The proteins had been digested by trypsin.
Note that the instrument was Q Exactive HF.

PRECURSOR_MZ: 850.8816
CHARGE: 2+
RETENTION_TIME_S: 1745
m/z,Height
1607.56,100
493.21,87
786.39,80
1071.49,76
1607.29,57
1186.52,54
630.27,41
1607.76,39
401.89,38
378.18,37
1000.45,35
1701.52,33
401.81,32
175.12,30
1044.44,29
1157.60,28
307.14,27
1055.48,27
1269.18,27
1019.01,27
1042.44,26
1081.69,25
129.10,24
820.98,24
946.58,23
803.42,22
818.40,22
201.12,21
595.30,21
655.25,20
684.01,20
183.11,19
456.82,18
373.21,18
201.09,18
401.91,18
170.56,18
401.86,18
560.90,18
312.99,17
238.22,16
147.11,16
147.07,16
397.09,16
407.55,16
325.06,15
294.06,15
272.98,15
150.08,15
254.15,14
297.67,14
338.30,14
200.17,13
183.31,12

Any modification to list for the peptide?
Yes, it bears deamidation on N12 and carbamidomethylation on C14.

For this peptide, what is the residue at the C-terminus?
K = lysine.

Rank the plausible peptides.
ISAENDAEQLHN[Deamidated]AC[Carbamidomethyl]K 0.99

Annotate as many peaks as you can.
y(1)-H2O (129.10); y(1) (147.11); b(2)-H2O (183.11); b(2) (201.12); b(3)-H2O (254.15); y(2) (307.14); y(3) (378.18); y(4) (493.21); b(6) (630.27); y(8) (1000.45); b(10) (1071.49); y(10) (1186.52)

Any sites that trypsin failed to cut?
Zero missed sites.